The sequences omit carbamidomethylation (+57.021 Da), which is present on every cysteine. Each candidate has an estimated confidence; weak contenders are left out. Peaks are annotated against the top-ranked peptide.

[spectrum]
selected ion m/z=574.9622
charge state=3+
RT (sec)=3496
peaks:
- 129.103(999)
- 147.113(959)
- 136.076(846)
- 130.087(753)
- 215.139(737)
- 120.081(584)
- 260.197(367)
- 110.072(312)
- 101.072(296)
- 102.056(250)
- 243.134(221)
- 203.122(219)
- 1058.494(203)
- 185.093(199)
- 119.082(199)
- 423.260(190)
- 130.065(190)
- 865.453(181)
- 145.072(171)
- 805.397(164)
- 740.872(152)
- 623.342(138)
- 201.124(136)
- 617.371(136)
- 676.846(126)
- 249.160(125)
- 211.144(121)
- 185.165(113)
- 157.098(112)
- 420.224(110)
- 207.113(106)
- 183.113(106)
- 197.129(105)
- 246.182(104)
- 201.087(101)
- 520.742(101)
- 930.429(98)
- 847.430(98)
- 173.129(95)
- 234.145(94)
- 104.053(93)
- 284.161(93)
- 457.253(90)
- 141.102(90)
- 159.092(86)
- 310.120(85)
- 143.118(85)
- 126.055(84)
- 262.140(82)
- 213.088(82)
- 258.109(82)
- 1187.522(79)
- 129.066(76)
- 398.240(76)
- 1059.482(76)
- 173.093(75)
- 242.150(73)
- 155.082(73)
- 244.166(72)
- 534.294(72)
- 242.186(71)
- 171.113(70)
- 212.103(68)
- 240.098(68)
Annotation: 147.113 [y1+ +K]; 260.197 [y2+ +L]; 423.260 [y3+ +Y]; 623.342 [y5+ +AE]; 676.846 [y12++]; 740.872 [y13++ +Q]; 805.397 [y14++ +E]; 243.134 [b2+ +IE]; 129.103 [y1-H2O+]; 130.087 [y1-NH3+]; 242.186 [y2-H2O+]; 534.294 [y4-H2O+]; 215.139 [a2+]; 101.072 [immonium Q]; 102.056 [immonium E]; 136.076 [immonium Y]
Assignment: IEQTSRDGNVAEYLK (prob. 0.99)
Modified residues: none
Elemental formula: C73H119N21O27
Theoretical neutral mass: 1721.8584 Da
Mass error: +3.7 ppm
Share of listed intensity explained: 52%
Bonds covered: 7 of 14
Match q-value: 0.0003
Source protein: Transmembrane and coiled-coil domain protein 3 (Tmcc3, Q8R310)
Position in protein: 84-98

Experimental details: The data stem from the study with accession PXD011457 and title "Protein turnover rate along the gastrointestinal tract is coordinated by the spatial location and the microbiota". In terms of species, the sample is from Mus musculus. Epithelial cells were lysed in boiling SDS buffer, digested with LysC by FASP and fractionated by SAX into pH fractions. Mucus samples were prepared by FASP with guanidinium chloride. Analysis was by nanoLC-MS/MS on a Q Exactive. Recorded for this sample: fraction: SAX fraction pH 11. Precursors were fragmented using HCD.